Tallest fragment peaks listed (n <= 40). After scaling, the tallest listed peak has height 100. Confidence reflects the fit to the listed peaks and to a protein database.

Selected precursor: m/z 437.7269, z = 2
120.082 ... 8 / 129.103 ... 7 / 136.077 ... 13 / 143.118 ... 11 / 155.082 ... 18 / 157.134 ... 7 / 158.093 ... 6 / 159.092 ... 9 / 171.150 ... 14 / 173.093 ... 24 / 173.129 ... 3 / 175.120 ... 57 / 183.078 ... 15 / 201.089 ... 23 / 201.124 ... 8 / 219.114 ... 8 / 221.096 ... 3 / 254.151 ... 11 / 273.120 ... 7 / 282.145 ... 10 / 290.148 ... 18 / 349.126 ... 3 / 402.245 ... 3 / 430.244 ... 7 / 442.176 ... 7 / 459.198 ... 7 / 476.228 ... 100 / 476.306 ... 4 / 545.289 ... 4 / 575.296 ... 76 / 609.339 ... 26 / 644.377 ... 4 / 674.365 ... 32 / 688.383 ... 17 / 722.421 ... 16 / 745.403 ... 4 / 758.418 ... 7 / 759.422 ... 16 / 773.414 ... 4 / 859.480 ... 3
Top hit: EAVVWDR, probability 99%
Mods: none; Formula: C39H59N11O12; Matched intensity: 63%; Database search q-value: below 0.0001; Precursor neutral mass: 873.439 Da; Order not fixed by the main ion series: none
Ion assignments: 158.093 y1-NH3, 159.092 immonium W, 173.093 a2, 175.120 y1, 183.078 b2-H2O, 201.089 b2, 273.120 y2-NH3, 282.145 b3-H2O, 290.148 y2, 459.198 y3-NH3, 476.228 y3, 575.296 y4, 674.365 y5, 745.403 y6

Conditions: Organism of origin: Arabidopsis thaliana. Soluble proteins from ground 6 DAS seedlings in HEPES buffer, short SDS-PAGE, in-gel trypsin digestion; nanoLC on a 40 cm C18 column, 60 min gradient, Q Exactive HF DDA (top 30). The sample: strain: Col-0; genotype: wild type; material: seedlings (cotyledons); treatment: lincomycin; time: 6 days after sowing; extract: soluble protein fraction. The digest was prepared with trypsin.